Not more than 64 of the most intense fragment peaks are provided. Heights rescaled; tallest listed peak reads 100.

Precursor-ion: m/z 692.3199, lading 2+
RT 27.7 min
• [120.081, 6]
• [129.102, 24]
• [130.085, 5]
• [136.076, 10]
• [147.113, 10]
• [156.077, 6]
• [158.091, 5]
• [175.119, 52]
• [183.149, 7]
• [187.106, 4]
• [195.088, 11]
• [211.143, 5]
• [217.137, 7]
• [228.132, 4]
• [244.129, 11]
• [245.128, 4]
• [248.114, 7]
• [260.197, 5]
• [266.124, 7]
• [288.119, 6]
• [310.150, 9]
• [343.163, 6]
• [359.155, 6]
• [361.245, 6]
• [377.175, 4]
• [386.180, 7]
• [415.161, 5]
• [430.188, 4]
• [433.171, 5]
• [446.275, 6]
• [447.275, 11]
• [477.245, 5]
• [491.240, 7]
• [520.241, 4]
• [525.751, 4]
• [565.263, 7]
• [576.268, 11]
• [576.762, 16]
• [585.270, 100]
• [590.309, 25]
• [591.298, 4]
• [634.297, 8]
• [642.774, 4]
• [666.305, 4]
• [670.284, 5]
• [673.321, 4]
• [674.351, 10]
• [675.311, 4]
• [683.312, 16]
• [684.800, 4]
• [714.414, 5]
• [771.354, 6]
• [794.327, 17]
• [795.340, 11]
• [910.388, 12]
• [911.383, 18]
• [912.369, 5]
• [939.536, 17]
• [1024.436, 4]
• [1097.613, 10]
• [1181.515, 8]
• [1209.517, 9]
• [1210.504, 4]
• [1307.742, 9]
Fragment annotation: nothing assigned
Suggested sequence: none found

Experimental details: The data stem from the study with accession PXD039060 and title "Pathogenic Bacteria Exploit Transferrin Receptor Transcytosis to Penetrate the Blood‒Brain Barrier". The origin of the sample is Homo sapiens. Recorded for this sample: strain: HBMEC (human brain microvascular endothelial cells). The peptides come from proteins digested with trypsin. Acquired on Q Exactive HF with HCD.